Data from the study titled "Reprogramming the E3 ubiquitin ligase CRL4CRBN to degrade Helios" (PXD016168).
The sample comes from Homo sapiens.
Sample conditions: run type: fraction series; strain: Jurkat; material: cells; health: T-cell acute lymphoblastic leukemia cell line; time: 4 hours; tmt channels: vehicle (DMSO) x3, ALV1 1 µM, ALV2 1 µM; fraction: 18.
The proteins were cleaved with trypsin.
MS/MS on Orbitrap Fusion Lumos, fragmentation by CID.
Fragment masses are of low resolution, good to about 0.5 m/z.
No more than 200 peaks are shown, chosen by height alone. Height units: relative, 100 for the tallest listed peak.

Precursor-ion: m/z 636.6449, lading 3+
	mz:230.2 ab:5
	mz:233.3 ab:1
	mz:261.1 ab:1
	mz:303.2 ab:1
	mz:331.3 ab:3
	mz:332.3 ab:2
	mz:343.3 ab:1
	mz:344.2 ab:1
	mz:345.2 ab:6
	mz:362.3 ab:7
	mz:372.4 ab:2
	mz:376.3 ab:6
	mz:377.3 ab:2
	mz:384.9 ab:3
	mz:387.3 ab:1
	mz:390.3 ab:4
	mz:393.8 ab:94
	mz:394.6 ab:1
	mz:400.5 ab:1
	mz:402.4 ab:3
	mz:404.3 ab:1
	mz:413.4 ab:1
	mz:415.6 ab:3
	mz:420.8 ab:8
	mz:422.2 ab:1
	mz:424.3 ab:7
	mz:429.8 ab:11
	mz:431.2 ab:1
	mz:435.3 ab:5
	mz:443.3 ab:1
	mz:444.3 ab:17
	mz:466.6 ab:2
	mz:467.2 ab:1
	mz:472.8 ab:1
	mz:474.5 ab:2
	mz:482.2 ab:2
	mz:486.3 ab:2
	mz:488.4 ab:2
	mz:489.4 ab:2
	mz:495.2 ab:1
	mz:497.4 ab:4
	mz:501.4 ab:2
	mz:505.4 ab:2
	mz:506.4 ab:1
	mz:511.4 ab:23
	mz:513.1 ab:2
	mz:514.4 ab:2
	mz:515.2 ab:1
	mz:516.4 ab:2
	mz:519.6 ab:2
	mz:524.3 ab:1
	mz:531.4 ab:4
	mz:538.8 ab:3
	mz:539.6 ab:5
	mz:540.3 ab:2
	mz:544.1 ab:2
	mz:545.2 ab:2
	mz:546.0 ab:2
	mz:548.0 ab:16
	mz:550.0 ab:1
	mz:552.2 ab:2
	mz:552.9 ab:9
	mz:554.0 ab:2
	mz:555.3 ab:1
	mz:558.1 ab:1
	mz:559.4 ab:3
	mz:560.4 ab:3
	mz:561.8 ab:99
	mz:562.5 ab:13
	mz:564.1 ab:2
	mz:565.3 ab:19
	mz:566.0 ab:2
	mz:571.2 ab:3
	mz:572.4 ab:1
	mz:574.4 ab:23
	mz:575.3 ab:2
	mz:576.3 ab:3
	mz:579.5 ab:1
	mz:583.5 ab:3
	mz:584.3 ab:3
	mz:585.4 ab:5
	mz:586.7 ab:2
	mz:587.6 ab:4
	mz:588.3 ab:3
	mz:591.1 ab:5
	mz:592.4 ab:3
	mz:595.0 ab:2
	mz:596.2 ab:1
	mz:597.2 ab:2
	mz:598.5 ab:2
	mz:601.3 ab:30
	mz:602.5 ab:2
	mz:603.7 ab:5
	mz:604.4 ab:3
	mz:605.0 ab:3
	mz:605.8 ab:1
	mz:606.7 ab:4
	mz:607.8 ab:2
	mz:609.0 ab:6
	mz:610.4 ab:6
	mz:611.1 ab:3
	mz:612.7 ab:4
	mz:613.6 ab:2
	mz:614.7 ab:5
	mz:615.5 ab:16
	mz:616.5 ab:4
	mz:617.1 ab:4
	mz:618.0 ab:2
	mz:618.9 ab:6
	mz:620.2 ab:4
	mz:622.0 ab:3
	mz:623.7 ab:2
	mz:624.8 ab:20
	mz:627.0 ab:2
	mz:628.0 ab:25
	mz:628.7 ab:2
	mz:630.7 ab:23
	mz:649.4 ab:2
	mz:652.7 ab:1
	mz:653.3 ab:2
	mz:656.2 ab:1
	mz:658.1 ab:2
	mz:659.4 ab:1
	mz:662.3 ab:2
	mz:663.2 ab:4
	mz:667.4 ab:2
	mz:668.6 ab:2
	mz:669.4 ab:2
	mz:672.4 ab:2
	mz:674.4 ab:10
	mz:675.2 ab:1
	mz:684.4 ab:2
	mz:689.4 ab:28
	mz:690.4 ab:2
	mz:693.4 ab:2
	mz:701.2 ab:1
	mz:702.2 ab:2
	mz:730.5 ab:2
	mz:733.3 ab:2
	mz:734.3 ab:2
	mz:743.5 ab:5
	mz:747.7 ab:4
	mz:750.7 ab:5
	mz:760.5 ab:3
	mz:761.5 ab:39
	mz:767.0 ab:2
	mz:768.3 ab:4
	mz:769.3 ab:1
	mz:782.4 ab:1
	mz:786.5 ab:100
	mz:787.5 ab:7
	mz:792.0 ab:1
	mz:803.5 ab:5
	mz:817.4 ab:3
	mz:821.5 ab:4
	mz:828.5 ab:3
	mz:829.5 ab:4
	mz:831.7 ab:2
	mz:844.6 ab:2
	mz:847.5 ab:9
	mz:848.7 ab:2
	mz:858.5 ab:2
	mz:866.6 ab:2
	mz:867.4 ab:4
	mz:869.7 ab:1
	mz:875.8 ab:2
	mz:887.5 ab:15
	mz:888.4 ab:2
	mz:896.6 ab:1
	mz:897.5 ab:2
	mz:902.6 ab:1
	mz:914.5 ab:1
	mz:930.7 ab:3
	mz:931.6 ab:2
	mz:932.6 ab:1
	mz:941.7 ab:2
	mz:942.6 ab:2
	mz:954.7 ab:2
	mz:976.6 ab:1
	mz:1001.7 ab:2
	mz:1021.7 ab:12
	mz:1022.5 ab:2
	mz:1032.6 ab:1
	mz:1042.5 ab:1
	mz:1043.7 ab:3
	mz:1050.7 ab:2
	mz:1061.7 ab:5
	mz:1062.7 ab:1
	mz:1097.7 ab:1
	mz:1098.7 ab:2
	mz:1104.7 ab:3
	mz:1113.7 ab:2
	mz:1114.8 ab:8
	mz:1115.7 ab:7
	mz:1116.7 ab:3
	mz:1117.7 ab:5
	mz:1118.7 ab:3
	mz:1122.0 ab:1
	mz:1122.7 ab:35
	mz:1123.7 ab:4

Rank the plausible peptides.
  (tmt)-SLEDSPYTPPSDSQR, secure

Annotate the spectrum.
390.3	y3
393.8	y7^2+
402.4	a2
429.8	b6^2+
444.3	y8^2+
505.4	y4
511.4	b7^2+
531.4	a3
552.9	b8-18^2+
559.4	b3
561.8	b8^2+
565.3	y10-18^2+
574.4	y10^2+ or y5-18
592.4	y5
601.3	b9-18^2+
630.7	prec-18^3+
674.4	b4
675.2	b4 iso1
689.4	y6
690.4	y6 iso1
743.5	b5-18
761.5	b5
786.5	y7
787.5	y7 iso1
887.5	y8
888.4	y8 iso1
1021.7	b7
1022.5	b7 iso1
1122.7	b8
1123.7	b8 iso1

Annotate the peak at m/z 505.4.
m/z: 505.4 | Ion: y4 | Description: the last 4 residues (DSQR), charge 1+